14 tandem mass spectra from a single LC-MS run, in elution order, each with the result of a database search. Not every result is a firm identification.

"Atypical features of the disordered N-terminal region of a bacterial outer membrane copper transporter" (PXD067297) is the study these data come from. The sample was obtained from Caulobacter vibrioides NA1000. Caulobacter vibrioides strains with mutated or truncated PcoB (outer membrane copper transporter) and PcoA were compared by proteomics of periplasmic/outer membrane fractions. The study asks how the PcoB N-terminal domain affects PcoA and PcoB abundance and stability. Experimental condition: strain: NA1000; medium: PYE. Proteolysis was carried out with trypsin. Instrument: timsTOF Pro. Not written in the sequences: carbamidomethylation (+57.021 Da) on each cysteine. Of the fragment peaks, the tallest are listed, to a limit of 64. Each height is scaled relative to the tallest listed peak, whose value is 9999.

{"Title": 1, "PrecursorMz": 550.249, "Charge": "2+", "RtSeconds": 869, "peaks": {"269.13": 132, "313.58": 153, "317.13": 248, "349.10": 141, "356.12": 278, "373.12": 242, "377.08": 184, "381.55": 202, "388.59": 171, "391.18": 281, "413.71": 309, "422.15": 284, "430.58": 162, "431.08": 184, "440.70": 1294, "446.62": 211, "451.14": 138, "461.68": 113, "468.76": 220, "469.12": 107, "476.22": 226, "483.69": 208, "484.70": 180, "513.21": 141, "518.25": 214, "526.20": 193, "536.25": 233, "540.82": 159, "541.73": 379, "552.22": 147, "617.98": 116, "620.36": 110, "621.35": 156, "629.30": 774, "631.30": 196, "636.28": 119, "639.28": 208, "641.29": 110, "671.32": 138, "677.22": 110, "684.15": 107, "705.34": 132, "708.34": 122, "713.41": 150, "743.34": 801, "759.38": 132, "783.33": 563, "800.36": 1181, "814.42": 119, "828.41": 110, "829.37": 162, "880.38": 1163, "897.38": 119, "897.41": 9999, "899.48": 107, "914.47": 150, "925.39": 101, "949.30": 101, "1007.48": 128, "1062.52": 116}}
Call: AMPGNGGNRPE (confidence 0.80)
Marked peaks: y9 = 897.41 | y9-NH3++ = 440.70 | y8 = 800.36 | y9-NH3 = 880.38 | y7 = 743.34 | y6 = 629.30 | y8-NH3 = 783.33 | int PGN = 269.13

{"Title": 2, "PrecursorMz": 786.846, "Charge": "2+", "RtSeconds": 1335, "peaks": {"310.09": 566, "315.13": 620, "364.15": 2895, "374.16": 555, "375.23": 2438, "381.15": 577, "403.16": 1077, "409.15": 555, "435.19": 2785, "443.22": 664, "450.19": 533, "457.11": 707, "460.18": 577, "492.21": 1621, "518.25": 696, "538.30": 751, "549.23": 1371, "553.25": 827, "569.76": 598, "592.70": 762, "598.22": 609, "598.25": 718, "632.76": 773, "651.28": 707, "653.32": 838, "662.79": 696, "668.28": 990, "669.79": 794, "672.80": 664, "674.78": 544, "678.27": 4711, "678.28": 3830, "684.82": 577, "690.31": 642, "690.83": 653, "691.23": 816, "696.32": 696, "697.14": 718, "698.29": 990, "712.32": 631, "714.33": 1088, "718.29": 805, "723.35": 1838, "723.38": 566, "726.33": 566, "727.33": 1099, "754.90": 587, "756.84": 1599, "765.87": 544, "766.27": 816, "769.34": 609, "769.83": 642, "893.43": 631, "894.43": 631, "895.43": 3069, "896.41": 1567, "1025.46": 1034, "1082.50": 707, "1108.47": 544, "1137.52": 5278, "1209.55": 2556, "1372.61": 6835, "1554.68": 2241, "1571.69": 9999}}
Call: AEYAGGEGN(deam)ANYSIR (confidence 0.60); or AEYAGGEGNAN(deam)YSIR (confidence 0.35)
Protein's organism: Caulobacter vibrioides
Marked peaks (first sequence): y13 = 1372.61 | b7 = 678.27 | y8 = 895.43 | b3 = 364.15 | b4 = 435.19 | y12 = 1209.55 | y3 = 375.23 | b5 = 492.21 | b6 = 549.23 | y4 = 538.30 | int AGGE = 315.13 | y11++ = 569.76 | y6 = 723.38

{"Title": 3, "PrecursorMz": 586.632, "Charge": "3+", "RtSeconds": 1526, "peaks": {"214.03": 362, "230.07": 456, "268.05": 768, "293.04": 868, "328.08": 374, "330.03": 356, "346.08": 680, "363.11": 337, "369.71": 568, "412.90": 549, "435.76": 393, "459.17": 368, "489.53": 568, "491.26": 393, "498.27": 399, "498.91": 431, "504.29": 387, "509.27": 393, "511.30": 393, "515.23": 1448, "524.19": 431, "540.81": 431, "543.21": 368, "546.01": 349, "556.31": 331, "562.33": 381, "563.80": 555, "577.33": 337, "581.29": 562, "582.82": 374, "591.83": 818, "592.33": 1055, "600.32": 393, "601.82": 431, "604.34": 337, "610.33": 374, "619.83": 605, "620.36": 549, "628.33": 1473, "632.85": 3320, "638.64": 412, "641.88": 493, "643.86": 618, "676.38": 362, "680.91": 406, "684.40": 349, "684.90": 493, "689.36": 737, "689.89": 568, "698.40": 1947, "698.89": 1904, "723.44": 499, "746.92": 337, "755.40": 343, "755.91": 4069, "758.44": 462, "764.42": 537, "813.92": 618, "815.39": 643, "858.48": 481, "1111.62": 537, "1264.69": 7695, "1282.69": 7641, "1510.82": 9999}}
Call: KAAEDLKPGLSATIDND (confidence 0.45)
Marked peaks: b15 = 1510.82 | b13-H2O = 1264.69 | b13 = 1282.69 | b15++ = 755.91 | b13-H2O++ = 632.85 | b14++ = 698.40 | b6 = 628.33 | b5 = 515.23 | y3-NH3 = 346.08 | y16++ = 815.39 | b7-H2O++ = 369.71 | b14-NH3++ = 689.89 | b12-NH3++ = 582.82 | b6-H2O = 610.33 | y4-NH3 = 459.17 | y3 = 363.11

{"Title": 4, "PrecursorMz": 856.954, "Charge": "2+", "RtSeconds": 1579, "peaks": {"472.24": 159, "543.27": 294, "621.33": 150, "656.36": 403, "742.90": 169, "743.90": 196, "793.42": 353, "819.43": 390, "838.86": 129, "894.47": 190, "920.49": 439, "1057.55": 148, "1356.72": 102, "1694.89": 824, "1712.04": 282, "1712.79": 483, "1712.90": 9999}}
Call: LDKDAIHTPGIYVDR (confidence 0.99)
Chemical formula: C76H121N21O24 | Calculated monoisotopic mass: 1711.8893 Da | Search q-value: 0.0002 | Protein's organism: Caulobacter vibrioides
Marked peaks: parent = 1712.90 | y8 = 920.49 | b6 = 656.36 | y7 = 819.43 | b7 = 793.42 | b5 = 543.27 | b8 = 894.47 | y13++ = 742.90 | b4 = 472.24 | y11++ = 621.33 | y9 = 1057.55 | y12 = 1356.72

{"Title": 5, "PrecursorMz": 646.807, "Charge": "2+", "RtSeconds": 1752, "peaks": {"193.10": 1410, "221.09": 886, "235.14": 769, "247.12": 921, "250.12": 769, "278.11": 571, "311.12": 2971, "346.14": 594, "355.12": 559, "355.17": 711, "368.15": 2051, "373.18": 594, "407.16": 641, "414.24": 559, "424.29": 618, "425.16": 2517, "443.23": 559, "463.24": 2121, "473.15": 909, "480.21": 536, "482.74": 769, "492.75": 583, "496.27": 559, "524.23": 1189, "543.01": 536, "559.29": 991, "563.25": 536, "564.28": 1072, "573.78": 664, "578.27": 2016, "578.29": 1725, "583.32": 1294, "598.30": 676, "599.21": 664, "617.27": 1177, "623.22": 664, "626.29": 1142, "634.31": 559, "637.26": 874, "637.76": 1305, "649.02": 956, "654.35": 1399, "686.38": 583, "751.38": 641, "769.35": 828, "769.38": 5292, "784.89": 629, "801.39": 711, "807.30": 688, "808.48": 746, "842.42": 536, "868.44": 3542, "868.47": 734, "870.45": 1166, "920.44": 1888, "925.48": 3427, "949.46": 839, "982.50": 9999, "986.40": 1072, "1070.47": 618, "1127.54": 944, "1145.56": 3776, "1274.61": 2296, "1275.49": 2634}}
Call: RTDPLADVGGYE (confidence 0.99)
Chemical formula: C55H85N15O21 | Calculated monoisotopic mass: 1291.6044 Da | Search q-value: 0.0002 | Protein's organism: Caulobacter vibrioides
Marked peaks: b10 = 982.50 | b7 = 769.38 | b11 = 1145.56 | b8 = 868.44 | b9 = 925.48 | y2 = 311.12 | y4 = 425.16 | b9++ = 463.24 | y3 = 368.15 | y9 = 920.44 | b6 = 654.35 | b5 = 583.32 | y5 = 524.23 | b11-H2O++ = 564.28 | b11-H2O = 1127.54 | b10-H2O++ = 482.74 | b3-H2O = 355.17 | y4-H2O = 407.16 | b7-H2O = 751.38 | b3 = 373.18 | int PLADV = 496.27

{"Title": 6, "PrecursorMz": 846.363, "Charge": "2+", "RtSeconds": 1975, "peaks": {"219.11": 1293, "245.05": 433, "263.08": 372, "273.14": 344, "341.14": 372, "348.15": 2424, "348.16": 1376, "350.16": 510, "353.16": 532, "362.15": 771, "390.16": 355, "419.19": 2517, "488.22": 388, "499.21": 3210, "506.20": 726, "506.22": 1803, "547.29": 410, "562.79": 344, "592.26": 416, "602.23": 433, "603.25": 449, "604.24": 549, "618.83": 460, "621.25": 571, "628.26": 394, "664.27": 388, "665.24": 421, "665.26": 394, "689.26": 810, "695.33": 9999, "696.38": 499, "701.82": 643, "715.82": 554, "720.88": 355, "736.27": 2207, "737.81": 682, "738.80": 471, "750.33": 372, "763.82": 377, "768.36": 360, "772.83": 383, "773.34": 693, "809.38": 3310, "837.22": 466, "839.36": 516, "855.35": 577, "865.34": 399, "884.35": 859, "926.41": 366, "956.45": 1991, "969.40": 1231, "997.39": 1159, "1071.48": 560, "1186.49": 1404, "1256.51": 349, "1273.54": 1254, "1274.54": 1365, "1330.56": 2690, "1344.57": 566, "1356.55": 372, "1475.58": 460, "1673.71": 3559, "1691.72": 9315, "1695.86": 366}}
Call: FAEASDDFNPVHVDE (confidence 0.99)
Chemical formula: C74H102N18O28 | Calculated monoisotopic mass: 1690.7111 Da | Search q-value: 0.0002 | Protein's organism: Caulobacter vibrioides
Marked peaks: y6 = 695.33 | y7 = 809.38 | y4 = 499.21 | b12 = 1330.56 | b4 = 419.19 | b3 = 348.15 | b7 = 736.27 | y8 = 956.45 | b5 = 506.22 | y10 = 1186.49 | y11 iso1 = 1274.54 | b2 = 219.11 | y11 = 1273.54 | b9 = 997.39 | y3 = 362.15 | b14++ iso1 = 773.34 | b6 = 621.25 | y12 = 1344.57 | y9 = 1071.48 | b8-H2O = 865.34 | y11-H2O++ = 628.26 | b5-H2O = 488.22 | y12-NH3++ = 664.27 | b14++ = 772.83 | b14-H2O++ = 763.82 | y11-NH3 = 1256.51

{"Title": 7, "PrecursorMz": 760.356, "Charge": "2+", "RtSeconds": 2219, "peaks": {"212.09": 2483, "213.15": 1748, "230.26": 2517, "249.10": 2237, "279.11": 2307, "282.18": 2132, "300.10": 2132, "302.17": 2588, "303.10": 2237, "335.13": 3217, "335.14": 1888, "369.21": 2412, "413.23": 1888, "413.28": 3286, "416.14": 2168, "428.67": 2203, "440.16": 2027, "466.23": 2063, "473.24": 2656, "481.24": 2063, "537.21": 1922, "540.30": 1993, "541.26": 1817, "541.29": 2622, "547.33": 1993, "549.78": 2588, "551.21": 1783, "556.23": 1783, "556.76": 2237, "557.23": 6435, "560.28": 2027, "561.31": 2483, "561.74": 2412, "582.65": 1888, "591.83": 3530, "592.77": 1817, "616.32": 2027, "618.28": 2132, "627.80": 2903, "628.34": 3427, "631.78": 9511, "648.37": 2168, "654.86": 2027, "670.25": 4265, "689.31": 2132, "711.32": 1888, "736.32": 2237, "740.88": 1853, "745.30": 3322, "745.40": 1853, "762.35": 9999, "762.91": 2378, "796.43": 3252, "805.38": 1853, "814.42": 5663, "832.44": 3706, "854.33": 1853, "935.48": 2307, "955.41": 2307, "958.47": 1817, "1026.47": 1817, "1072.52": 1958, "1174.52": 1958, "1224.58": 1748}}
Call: IVVTTSSSGMYGNFG (confidence 0.75)
Marked peaks: y5 = 557.23 | b9-H2O = 814.42 | b9 = 832.44 | y7 = 745.30 | b4 = 413.28

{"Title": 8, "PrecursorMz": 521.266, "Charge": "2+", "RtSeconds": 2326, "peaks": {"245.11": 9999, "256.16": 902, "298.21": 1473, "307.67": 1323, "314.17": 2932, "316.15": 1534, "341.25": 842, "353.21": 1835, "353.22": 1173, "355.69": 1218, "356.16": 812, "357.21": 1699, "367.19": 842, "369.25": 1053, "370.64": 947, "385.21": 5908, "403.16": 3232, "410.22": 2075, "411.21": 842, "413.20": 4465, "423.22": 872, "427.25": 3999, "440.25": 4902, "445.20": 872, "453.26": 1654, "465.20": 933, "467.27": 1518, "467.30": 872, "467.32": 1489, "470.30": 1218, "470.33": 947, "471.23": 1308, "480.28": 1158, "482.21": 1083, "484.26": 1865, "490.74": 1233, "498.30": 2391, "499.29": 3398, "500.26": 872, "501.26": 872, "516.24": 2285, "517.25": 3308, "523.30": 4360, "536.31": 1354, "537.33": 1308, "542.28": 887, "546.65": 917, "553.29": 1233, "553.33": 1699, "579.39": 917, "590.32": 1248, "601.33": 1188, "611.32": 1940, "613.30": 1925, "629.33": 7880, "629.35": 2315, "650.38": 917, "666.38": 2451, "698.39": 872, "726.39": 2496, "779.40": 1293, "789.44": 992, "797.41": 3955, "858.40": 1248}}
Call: LALAEMPAPE (confidence 0.99)
Chemical formula: C46H76N10O15S | Calculated monoisotopic mass: 1040.5212 Da | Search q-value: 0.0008 | Protein's organism: Caulobacter vibrioides
Marked peaks: y2 = 245.11 | b6 = 629.33 | int ALAE = 385.21 | y4 = 413.20 | b8 = 797.41 | int LAE = 314.17 | b7 = 726.39 | b5 = 498.30 | b6-H2O = 611.32 | y3 = 316.15 | b3 = 298.21 | b8-H2O = 779.40 | a5 = 470.30 | a6 = 601.33 | b5-H2O = 480.28 | b4 = 369.25 | int ALA = 256.16 | a4 = 341.25

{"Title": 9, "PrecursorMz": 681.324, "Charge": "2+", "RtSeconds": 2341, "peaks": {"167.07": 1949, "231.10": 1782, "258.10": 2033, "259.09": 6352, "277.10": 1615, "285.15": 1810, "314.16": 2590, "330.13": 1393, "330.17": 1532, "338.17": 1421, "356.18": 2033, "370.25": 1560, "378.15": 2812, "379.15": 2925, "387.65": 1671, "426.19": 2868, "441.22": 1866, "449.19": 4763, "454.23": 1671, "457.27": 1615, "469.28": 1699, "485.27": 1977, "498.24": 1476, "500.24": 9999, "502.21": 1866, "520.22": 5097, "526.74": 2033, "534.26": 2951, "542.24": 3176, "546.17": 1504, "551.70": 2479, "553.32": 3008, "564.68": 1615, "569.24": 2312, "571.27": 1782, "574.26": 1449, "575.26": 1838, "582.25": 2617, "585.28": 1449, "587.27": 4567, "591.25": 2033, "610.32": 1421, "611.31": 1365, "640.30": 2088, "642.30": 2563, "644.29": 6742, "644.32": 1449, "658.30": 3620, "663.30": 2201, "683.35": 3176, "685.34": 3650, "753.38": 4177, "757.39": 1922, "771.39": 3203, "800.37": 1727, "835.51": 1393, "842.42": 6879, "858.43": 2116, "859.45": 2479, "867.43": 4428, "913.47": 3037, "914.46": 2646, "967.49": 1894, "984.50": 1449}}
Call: SLAEDALAAAATEE (confidence 0.80)
Marked peaks: b9 = 842.42 | y7-H2O = 644.29 | y2-H2O = 259.09 | y5 = 520.22 | y4 = 449.19 | b6 = 587.27 | b8-H2O = 753.38 | b8 = 771.39 | b10 = 913.47 | y3 = 378.15 | y6 = 591.25 | y5-H2O = 502.21 | y2 = 277.10 | b11 = 984.50

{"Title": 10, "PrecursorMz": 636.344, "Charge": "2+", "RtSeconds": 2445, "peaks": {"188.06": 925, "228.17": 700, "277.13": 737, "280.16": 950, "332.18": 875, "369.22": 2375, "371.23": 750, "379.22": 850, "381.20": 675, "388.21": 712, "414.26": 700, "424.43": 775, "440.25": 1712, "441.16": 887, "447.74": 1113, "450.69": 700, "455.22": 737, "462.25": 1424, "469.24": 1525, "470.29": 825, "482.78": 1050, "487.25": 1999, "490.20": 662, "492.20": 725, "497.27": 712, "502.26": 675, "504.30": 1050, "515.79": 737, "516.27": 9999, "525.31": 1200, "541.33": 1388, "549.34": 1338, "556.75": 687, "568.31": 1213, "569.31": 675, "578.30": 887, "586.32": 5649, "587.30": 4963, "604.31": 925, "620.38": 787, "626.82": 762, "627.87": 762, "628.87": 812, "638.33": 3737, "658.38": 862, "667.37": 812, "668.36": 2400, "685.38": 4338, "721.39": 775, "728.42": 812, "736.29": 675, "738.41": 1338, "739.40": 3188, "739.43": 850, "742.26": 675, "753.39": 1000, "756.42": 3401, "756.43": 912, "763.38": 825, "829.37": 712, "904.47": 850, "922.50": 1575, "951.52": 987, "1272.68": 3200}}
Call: NTSLAVVAPSIAE (confidence 0.90)
Chemical formula: C55H94N14O20 | Calculated monoisotopic mass: 1270.6769 Da | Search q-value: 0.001 | Protein's organism: Caulobacter vibrioides
Marked peaks: y5 = 516.27 | b6 = 586.32 | y6 = 587.30 | b7 = 685.38 | b8-NH3 = 739.40 | b7-NH3 = 668.36 | int APSI = 369.22 | b5 = 487.25 | b10-H2O = 922.50 | b5-H2O = 469.24 | b8-H2O = 738.41 | b6-H2O = 568.31 | b8 = 756.43 | y3 = 332.18 | b7-H2O = 667.37 | int SLAV = 371.23

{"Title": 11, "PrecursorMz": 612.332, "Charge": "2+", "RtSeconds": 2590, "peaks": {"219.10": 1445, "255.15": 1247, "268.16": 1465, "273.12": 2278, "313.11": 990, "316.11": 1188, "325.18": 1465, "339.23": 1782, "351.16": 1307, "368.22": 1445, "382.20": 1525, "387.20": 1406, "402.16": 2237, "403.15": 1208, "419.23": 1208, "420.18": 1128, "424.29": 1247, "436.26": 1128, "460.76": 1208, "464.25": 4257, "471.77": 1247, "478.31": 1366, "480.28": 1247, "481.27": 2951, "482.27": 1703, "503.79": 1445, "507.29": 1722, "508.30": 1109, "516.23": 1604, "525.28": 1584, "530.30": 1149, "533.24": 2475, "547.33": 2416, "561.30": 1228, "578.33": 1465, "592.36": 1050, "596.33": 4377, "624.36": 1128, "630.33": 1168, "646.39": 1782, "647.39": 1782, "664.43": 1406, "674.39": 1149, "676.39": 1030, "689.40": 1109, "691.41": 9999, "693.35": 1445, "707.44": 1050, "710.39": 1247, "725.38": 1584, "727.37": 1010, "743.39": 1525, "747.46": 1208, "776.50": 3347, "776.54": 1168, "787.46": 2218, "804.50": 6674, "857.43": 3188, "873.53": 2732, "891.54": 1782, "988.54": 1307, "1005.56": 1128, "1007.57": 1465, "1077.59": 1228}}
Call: VGPLNPILSNAE (confidence 0.99)
Chemical formula: C54H90N14O18 | Calculated monoisotopic mass: 1222.6558 Da | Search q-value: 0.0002 | Protein's organism: Caulobacter vibrioides
Marked peaks: b7 = 691.41 | b8 = 804.50 | b5-NH3 = 464.25 | a8 = 776.50 | y8 = 857.43 | b5 = 481.27 | b9-H2O = 873.53 | int SNA = 273.12 | y4-H2O = 402.16 | b8-NH3 = 787.46 | b9 = 891.54 | y5-NH3 = 516.23 | y7-H2O = 725.38 | y7 = 743.39 | int PLN = 325.18 | b6 = 578.33 | y2 = 219.10 | b10-NH3 = 988.54 | b6-NH3 = 561.30 | y4-NH3 = 403.15 | y3-NH3 = 316.11 | b7-NH3 = 674.39 | y4 = 420.18 | b10 = 1005.56

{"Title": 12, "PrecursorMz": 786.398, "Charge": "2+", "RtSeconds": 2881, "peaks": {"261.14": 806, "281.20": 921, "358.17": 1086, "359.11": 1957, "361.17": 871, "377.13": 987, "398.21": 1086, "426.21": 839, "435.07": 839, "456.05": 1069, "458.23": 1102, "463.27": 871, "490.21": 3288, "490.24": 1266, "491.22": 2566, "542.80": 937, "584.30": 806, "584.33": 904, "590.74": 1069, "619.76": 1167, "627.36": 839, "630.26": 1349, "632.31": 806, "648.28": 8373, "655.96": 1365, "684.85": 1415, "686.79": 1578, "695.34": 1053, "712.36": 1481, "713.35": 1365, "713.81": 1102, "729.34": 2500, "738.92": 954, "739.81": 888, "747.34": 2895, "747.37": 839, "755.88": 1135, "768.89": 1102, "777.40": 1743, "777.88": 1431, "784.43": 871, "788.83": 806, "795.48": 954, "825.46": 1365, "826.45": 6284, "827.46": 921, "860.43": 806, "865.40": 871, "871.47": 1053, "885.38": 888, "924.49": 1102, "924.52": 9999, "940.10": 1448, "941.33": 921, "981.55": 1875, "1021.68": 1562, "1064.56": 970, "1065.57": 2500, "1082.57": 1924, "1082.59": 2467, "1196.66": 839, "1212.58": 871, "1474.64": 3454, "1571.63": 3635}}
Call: TPSLANQLVGTLGDGE (confidence 0.90)
Chemical formula: C66H110N18O26 | Calculated monoisotopic mass: 1570.7839 Da | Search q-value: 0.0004 | Protein's organism: Caulobacter vibrioides
Marked peaks: b9 = 924.52 | y7 = 648.28 | y5 = 490.21 | y8 = 747.34 | y8-H2O = 729.34 | b11-NH3 = 1065.57 | b11 = 1082.59 | b10 = 981.55 | parent-H2O++ = 777.40 | b7 = 712.36 | parent-NH3++ = 777.88 | b8 = 825.46 | y7-H2O = 630.26 | b7-NH3 = 695.34 | y4 = 377.13 | b11-H2O = 1064.56 | b6 = 584.30 | y9 = 860.43

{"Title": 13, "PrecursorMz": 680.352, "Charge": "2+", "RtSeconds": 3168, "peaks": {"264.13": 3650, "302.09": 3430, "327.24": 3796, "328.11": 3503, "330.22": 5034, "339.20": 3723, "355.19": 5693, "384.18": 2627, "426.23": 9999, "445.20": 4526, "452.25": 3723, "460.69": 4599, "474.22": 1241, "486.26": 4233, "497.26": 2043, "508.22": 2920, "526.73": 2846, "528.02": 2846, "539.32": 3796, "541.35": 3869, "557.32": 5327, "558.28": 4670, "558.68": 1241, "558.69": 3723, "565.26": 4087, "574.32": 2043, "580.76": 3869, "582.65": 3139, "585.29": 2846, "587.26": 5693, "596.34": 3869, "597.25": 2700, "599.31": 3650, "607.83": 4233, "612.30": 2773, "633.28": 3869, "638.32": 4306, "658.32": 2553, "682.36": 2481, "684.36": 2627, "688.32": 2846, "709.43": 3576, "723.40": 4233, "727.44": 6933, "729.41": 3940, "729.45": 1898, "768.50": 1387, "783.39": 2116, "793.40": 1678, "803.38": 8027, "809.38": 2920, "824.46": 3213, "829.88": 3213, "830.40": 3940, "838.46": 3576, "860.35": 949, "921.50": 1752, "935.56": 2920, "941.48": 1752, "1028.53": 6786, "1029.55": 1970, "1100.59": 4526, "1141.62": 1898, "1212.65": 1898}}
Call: SLATALGLDADLAE (confidence 0.85)
Chemical formula: C58H98N14O23 | Calculated monoisotopic mass: 1358.6929 Da | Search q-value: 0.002 | Protein's organism: Caulobacter vibrioides
Marked peaks: y8 = 803.38 | b8 = 727.44 | b11 = 1028.53 | b7-H2O = 596.34 | y6 = 633.28 | b6-H2O = 539.32 | b8-H2O = 709.43 | b9-H2O = 824.46 | b12 = 1141.62 | b13 = 1212.65

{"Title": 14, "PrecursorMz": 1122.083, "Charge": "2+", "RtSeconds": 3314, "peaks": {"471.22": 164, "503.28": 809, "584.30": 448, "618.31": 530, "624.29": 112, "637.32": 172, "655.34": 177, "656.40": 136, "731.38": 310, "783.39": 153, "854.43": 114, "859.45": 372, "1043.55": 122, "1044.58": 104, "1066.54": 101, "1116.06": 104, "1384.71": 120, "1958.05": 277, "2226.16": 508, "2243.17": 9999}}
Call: IGDLGGAAQAFAQALQIDPTSAK (confidence 0.90)
Chemical formula: C98H159N27O33 | Calculated monoisotopic mass: 2242.1594 Da | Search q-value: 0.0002 | Protein's organism: Caulobacter vibrioides
Marked peaks: y5 = 503.28 | y6 = 618.31 | b7 = 584.30 | y8 = 859.45 | y7 = 731.38 | y20 = 1958.05 | b8 = 655.34 | b8-H2O = 637.32 | b9 = 783.39 | y10 = 1043.55 | b15 = 1384.71 | b10 = 854.43